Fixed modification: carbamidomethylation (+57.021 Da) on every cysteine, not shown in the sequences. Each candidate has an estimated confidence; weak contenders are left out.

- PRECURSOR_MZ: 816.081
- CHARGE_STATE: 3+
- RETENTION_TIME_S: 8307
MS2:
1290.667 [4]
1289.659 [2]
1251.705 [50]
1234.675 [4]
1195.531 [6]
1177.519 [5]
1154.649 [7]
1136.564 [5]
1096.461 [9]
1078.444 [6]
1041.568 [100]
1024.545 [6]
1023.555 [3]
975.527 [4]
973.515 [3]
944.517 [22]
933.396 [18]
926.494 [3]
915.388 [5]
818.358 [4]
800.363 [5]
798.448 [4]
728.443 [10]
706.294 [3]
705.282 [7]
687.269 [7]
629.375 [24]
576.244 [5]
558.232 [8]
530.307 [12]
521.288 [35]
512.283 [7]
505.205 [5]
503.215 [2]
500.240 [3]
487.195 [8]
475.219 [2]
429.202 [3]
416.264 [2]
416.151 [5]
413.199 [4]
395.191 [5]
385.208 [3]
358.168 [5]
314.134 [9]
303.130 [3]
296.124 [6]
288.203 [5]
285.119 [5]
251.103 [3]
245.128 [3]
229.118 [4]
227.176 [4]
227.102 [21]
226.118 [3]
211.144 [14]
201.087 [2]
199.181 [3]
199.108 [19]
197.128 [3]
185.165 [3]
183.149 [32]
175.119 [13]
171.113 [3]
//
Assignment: SGGTMAAELDYVPLPESVVNQIR (99%)
Mods: none | Formula: C106H172N28O36S | Calculated mass: 2445.2210 Da | Share of listed intensity explained: 86% | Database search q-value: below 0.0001 | Protein: Phosphate-binding protein PstS (pstS, Q1LLB2) | Protein positions: 305-327 | Protein's organism: Cupriavidus metallidurans
Peaks accounted for: 175.119 y1, 183.149 int PL-CO, 197.128 int VP, 199.108 int PE-CO, 201.087 int AE, 211.144 int PL, 227.102 int PE, 229.118 int LD, 285.119 b4-H2O, 288.203 y2, 296.124 int PES-H2O, 303.130 b4, 314.134 int PES, 385.208 int AAEL, 416.264 y3, 475.219 int DYVP, 487.195 b6-H2O, 505.205 b6, 512.283 y9-H2O++, 521.288 y9++, 530.307 y4, 558.232 b7-H2O, 576.244 b7, 629.375 y5, 705.282 b8, 728.443 y6, 798.448 y7-NH3, 800.363 b9-H2O, 915.388 b10-H2O, 933.396 b10, 944.517 y8, 1023.555 y9-H2O, 1024.545 y9-NH3, 1041.568 y9, 1078.444 b11-H2O, 1096.461 b11, 1154.649 y10, 1177.519 b12-H2O, 1195.531 b12, 1234.675 y11-NH3, 1251.705 y11

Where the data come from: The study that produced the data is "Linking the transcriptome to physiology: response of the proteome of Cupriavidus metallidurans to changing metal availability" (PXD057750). This one is from Cupriavidus metallidurans CH34. Sample details: medium: Tris-buffered mineral salt medium with sodium gluconate. Protease used: trypsin. The instrument in this experiment was Orbitrap Exploris 480; ions were fragmented by HCD.